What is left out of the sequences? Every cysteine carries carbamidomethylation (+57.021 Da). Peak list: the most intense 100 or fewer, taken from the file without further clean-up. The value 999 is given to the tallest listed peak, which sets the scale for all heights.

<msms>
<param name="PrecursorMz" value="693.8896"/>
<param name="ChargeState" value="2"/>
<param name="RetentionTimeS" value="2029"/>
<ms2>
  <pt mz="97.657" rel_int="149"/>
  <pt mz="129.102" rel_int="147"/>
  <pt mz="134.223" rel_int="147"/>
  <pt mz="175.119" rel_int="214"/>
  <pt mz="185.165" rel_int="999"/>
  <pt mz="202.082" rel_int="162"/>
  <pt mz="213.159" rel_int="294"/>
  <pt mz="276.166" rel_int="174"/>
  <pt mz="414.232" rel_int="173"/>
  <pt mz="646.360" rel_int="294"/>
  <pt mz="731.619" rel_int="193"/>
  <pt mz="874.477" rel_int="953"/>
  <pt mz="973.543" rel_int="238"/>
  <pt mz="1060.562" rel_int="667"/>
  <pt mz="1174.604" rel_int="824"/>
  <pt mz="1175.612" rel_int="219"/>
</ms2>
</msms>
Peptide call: VINSVDIK[GG]QTR (high, 99%)
Chemical formula: C58H103N19O20
Precursor mass error: +1.4 ppm
Matched intensity: 89%
Cleavages seen: 7 of 10
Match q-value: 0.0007
Protein: WD repeat-containing protein 1 (Wdr1, O88342)
Taxon: Mus musculus
Residues whose order the peaks leave open: V1-I2, D6-I7, K8-Q9
Labelled peaks: 175.119 y1, 185.165 a2, 202.082 int(NS), 213.159 b2, 276.166 y2, 414.232 b4, 646.360 y4, 874.477 y6, 973.543 y7, 1060.562 y8, 1174.604 y9, 1175.612 y9 isotope

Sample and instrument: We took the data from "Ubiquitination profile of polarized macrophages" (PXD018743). Organism(s): Mus musculus. Sample details: material: macrophages; treatment: interleukin-4; extract: K-ε-GG ubiquitin remnant peptide enrichment. Protease for the digest: trypsin. Instrument and fragmentation method: Q Exactive, HCD.